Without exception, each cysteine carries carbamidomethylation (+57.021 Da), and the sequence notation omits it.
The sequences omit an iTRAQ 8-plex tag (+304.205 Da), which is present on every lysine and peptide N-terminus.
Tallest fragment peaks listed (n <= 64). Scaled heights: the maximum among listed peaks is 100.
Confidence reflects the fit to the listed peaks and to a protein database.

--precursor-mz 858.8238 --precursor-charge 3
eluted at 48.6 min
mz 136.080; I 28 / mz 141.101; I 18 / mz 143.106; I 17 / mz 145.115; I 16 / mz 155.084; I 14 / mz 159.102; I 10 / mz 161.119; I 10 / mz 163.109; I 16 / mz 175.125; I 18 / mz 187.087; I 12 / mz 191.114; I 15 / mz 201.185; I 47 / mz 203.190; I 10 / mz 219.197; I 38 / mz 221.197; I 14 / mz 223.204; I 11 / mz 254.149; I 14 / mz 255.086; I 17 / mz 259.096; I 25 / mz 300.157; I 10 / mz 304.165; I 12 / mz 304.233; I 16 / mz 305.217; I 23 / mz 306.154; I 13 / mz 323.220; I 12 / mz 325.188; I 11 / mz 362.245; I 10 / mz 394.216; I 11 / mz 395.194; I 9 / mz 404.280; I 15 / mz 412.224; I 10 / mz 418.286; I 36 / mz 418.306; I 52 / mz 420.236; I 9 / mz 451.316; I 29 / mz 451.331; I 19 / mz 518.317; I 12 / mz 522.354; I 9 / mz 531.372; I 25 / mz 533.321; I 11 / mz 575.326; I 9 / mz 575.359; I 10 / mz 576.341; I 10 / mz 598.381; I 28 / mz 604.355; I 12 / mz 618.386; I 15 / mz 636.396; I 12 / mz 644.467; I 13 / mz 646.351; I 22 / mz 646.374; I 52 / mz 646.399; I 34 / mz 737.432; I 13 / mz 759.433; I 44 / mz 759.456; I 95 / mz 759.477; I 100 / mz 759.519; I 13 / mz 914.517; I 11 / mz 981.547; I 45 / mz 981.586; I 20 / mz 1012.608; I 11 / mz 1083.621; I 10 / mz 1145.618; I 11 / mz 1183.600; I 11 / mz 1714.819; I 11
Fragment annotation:
451.32: y1 +K
522.35: y2 +A
636.40: y3 +N
737.43: y4 +T
981.59: y6 +PF
518.32: b3 +GGV
646.37: b5 +GA
759.46: b6 +I
1012.61: b9 +PGV
618.39: y3-H2O
Peptide matches:
  GGVGAIPGVASFYIPFTNAK | probable, 90%
Modifications: only the fixed ones; Elemental formula: C107[13C]14H188N28[15N]2O31; Monoisotopic mass: 2573.4467 Da; Precursor mass error: +1.1 ppm; Share of listed intensity explained: 20%; Backbone bonds with an ion: 9 of 19; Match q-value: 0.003; Neutral mass: 2573.450 Da; Order not fixed by the main ion series: G1-V3, G4-A5, P7-V9, A10-I14, P15-F16

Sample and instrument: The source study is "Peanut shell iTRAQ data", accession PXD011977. Material from Arachis hypogaea was analysed. Experimental condition: run type: fraction series; material: shell; extract: high-pH reversed-phase peptide fraction; itraq channels: mixed treatment conditions. Proteins were proteolysed with trypsin. Measured on TripleTOF 5600.